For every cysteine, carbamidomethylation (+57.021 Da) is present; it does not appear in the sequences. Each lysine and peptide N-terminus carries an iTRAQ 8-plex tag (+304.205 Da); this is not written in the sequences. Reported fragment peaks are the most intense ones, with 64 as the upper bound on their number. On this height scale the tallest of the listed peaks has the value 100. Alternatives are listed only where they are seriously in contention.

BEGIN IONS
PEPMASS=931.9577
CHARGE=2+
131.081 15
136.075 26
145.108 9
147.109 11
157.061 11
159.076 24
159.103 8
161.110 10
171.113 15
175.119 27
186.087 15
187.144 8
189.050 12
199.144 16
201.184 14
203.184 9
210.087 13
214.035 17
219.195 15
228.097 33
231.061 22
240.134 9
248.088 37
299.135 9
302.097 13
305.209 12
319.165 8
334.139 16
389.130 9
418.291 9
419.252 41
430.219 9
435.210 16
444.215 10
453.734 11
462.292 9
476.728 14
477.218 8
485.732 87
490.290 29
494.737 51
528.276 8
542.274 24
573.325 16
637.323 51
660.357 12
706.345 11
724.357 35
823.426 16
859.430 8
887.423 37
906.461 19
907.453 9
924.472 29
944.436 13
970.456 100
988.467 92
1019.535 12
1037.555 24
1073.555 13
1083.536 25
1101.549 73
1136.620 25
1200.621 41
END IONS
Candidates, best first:
#1 NAM[+15.9949]SYTIVVASSAND (firm, 99%)
Calculated monoisotopic mass: 1861.9034 Da; Error: -1.4 ppm; Explained intensity: 62%; Backbone bonds with an ion: 9 of 14; Protein match: ATP synthase subunit alpha, chloroplastic (atpA, A0T0F1); Neutral mass: 1861.901 Da; Specificity: one end was not made by the enzyme; Order not shown by the fragments: V9-A13, N14-D15
Interpreted peaks:
  131.081 internal AS-CO
  136.075 Y immonium
  159.076 internal AS
  171.113 internal VA
  186.087 internal AN
  199.144 internal VV
  231.061 y2-NH3
  248.088 y2
  302.097 y3-NH3
  305.209 whole tag
  389.130 y4-NH3
  419.252 b1
  462.292 a2
  490.290 b2
  573.325 b3-CH4SO
  637.323 b3
  660.357 b4-CH4SO
  706.345 b4-H2O
  724.357 b4
  823.426 b5-CH4SO
  859.430 a5
  887.423 b5
  924.472 b6-CH4SO
  970.456 b6-H2O
  988.467 b6
  1037.555 b7-CH4SO
  1073.555 a7
  1083.536 b7-H2O
  1101.549 b7
  1136.620 b8-CH4SO
  1200.621 b8

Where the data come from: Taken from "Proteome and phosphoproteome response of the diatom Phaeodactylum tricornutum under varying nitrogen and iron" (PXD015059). Organism of origin: Phaeodactylum tricornutum. The sample: material: cells. Proteins were digested with trypsin. Spectra from LTQ Orbitrap Velos.